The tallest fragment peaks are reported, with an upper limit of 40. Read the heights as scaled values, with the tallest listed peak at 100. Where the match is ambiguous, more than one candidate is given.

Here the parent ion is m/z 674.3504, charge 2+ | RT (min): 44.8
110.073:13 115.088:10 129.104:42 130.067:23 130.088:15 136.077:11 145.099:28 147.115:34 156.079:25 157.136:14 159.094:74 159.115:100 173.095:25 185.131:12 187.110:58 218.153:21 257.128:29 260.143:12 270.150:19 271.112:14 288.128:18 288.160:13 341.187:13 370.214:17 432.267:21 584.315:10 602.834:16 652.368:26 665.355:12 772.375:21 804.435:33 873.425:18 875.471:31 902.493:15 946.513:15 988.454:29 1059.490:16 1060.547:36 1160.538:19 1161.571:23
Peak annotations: 159.094: immonium W, 129.104: y1-H2O, 1060.547: y10, 147.115: y1, 804.435: y7, 875.471: y8, 257.128: int. NAA, 432.267: y3, 946.513: y9, 130.088: y1-NH3, 260.143: a2
Sequences that fit:
* WTNAAGESVWVK (confident, 99%)
Modified residues: none | Molecular formula: C62H90N16O18 | Theoretical neutral mass: 1346.6619 Da | Backbone bonds with an ion: 6 of 11 | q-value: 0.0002 | Taxon: Carnobacterium maltaromaticum | Order taken from the database: W1-T2, G6-V9, W10-V11

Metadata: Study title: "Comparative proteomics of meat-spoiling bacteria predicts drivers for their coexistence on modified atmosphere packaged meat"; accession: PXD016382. Experimental condition: material: bacterial cells; medium: meat simulation medium; time: exponential growth phase. Proteolytic enzyme: trypsin. The mass spectrometer used was Q Exactive HF-X, with HCD as the fragmentation method.